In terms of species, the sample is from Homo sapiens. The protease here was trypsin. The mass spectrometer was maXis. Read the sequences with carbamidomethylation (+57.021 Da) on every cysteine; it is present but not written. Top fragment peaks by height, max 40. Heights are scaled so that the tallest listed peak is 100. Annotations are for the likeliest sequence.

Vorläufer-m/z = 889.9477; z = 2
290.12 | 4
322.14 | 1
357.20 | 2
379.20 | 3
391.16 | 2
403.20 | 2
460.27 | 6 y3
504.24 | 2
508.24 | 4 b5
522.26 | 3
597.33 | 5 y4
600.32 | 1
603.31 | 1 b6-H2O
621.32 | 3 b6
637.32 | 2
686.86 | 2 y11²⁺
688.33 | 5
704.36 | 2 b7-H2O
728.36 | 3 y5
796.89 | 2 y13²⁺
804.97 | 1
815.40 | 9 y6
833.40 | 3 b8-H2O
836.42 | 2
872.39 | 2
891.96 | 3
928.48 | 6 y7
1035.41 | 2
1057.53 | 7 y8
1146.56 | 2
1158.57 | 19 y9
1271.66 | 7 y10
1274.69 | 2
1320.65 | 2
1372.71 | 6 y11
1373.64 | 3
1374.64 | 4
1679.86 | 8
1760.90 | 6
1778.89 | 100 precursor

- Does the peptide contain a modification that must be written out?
  None.

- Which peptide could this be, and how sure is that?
  VSGYTLTELSMHWVR (confidence 0.99)

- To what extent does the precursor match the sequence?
  The calculated m/z equals 889.9483; accordingly, the error equals -0.7 ppm.

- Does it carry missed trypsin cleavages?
  It has none.

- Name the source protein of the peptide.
  Immunoglobulin heavy variable 1-24 (IGHV1-24, A0A0C4DH33), residues 43 to 57.